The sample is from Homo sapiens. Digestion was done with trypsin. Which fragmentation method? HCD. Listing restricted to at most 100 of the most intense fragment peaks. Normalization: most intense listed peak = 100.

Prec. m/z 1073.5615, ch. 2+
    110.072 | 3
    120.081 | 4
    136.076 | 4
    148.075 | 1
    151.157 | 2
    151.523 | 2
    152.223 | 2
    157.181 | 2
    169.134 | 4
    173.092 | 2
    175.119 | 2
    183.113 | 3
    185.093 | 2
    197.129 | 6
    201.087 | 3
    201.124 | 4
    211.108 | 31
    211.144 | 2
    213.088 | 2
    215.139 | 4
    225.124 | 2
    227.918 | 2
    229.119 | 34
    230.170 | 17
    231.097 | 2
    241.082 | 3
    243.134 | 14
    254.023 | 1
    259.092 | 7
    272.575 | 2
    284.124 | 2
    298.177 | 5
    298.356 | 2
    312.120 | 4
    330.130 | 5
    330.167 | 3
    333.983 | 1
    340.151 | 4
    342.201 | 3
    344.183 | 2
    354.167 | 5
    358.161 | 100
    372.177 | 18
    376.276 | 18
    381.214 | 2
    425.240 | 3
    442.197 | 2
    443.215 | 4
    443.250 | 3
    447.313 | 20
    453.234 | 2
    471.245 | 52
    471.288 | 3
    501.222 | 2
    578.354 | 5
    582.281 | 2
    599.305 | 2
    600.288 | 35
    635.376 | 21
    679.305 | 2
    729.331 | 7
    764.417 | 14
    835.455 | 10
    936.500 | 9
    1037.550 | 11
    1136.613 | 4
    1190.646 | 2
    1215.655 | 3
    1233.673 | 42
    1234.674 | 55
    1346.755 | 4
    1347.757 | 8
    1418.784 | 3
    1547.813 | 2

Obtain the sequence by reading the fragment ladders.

Neutral precursor mass: 2145.108 Da, from m/z 1073.5615 at charge 2+.

For the y series, read from the C-terminus and start from water plus a proton (19.018):
y1 376.276: +357.258 = K(+229.16)
y2 447.313: +71.037 = A
y3 578.354: +131.041 = M
y4 635.376: +57.022 = G
y5 764.417: +129.041 = E
y6 835.455: +71.038 = A
y7 936.500: +101.045 = T
y8 1037.550: +101.050 = T
y9 1136.613: +99.063 = V
y10 1233.673: +97.060 = P
y11 1346.755: +113.082 = L/I
Gap between the last y ion and the whole peptide (MH+): 799.36 = an unread stretch

b series, read from the N-terminus, beginning at a proton (1.007):
b2 229.119: +228.112 = perhaps D + L/I, or E + V, or M + P (order unknown)
b3 358.161: +129.042 = E
b4 471.245: +113.084 = L/I
b5 600.288: +129.043 = E
b6 729.331: +129.043 = E

b 729.331 plus y 1346.755 differs from the neutral mass plus two protons by 71.04 = A

Putting the steps together: [228.112 Da]ELEEALPVTTAEGMAK(tmt). This is not a full sequence. I and L are not distinguished.

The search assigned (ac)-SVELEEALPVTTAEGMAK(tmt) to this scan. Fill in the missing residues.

- (ac)-SV: calculated 228.111, observed 228.112
Peptide mass: 2145.108 Da (calculated).

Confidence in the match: 99%
Annotation: 169.134 int PV-28, 173.092 int TA, 197.129 int PV, 201.087 int EA, 201.124 a2, 211.108 b2-18, 211.144 int LP, 215.139 int EL-28, 225.124 int EL-18, 229.119 b2, 230.170 intact tag, 231.097 int EE-28, 241.082 int EE-18, 243.134 int EL, 259.092 int EE, 298.177 int PVT, 312.120 int EEA-18, 330.130 int EEA, 330.167 a3, 340.151 b3-18, 342.201 int VEL, 354.167 int ELE-18, 358.161 b3, 372.177 int ELE, 376.276 y1, 443.215 int LEEA, 443.250 a4, 447.313 y2, 453.234 b4-18, 471.245 b4, 501.222 int ELEE, 578.354 y3, 582.281 b5-18, 599.305 int PVTTAE, 600.288 b5, 635.376 y4, 729.331 b6, 764.417 y5, 835.455 y6, 936.500 y7, 1037.550 y8, 1136.613 y9, 1215.655 y10-18, 1233.673 y10, 1234.674 y10 M+1, 1346.755 y11